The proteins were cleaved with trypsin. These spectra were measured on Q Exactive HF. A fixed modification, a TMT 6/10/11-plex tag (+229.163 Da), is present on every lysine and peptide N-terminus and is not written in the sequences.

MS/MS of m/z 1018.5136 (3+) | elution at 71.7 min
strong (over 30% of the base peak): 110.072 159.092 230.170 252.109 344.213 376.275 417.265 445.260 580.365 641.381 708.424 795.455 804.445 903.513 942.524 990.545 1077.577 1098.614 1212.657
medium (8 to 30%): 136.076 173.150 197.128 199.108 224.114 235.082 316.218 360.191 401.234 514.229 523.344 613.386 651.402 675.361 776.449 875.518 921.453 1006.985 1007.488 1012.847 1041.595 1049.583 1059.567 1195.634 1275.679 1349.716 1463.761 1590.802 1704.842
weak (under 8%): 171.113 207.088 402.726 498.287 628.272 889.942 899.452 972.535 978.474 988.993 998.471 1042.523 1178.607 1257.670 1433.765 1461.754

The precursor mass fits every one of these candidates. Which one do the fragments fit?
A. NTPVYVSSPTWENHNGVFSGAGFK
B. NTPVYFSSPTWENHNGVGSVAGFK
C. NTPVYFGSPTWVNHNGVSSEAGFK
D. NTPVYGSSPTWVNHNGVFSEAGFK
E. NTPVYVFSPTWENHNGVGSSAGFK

Choice A, NTPVYVSSPTWENHNGVFSGAGFK.

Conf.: 0.99
Assigned peaks:
H immonium 110.072
Y immonium 136.076
W immonium 159.092
int(TP-CO) 171.113
int(PV) 197.128
int(TP) 199.108
int(NH-CO) 224.114
whole tag 230.170
int(NH) 252.109
a1 316.218
b1 344.213
int(PVY) 360.191
y1 376.275
a2 417.265
b2 445.260
int(PTWE) 514.229
y2 523.344
y3 580.365
a4 613.386
int(PTWEN) 628.272
b4 641.381
y4 651.402
y11^2+ 675.361
y5 708.424
a5 776.449
y6 795.455
b5 804.445
a6 875.518
y14^2+ 889.942
b6 903.513
b14^2+ 921.453
y7 942.524
b7-H2O 972.535
b15^2+ 978.474
y16^2+ 988.993
b7 990.545
b16-NH3^2+ 998.471
b16^2+ 1006.985
b16^2+ isotope 1007.488
prec-NH3^3+ 1012.847
y8 1041.595
a8 1049.583
b8-H2O 1059.567
b8 1077.577
y9 1098.614
y10-NH3 1195.634
y10 1212.657
b10-H2O 1257.670
b10 1275.679
y11 1349.716
a11 1433.765
b11 1461.754
y12 1463.761
b12 1590.802
b13 1704.842